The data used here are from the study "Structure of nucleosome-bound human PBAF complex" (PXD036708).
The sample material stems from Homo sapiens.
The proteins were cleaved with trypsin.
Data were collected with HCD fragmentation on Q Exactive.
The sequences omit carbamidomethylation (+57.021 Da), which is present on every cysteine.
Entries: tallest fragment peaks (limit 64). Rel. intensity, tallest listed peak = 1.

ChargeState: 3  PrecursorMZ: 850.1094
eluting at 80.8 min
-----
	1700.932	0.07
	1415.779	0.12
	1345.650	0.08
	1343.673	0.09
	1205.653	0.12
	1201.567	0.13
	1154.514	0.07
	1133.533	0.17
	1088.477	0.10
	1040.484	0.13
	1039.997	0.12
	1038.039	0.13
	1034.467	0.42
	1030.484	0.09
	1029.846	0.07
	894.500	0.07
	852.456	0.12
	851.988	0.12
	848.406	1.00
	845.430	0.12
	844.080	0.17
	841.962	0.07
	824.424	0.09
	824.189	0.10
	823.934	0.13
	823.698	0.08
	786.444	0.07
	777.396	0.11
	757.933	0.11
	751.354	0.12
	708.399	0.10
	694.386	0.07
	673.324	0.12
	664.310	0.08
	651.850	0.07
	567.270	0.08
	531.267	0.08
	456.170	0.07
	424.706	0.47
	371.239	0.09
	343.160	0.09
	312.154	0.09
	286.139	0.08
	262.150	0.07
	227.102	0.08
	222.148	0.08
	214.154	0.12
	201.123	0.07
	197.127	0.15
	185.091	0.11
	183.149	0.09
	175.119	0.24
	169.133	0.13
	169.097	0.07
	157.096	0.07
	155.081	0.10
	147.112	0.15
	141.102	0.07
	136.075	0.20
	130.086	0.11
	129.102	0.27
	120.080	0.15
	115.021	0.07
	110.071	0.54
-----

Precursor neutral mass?
Mass (neutral) 2547.306 Da, computed as (m/z − 1.00728) × 3.

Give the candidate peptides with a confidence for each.
GTTTLGLLHPVDPIVGEPGYCPVR - 0.99

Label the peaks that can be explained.
848.41 [y7], 110.07 [H immonium], 424.71 [y7²⁺], 1034.47 [y9], 129.10 [int(VG-CO)], 175.12 [y1], 136.08 [Y immonium], 1133.53 [y10], 197.13 [int(PV)], 169.13 [int(PV-CO)], 1038.04 [y19²⁺], 751.35 [y6], 1205.65 [b12], 1415.78 [b14], 757.93 [b15²⁺], 155.08 [int(PG)], 708.40 [b14²⁺], 312.15 [int(PVD)], 343.16 [b4-H2O], 1343.67 [y12], 371.24 [y3], 531.27 [b6], 227.10 [int(EP)], 567.27 [y10²⁺], 286.14 [int(VGE)], 786.44 [b16²⁺], 841.96 [b17-H2O²⁺], 1700.93 [b17], 651.85 [b13²⁺], 894.50 [b9], 157.10 [int(VG)]

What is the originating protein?
Bromodomain-containing protein 7 (BRD7, Q9NPI1), residues 347 to 370.

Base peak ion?
What appears at m/z 848.406 is y7, namely the last 7 residues (PGYCPVR), charge 1+.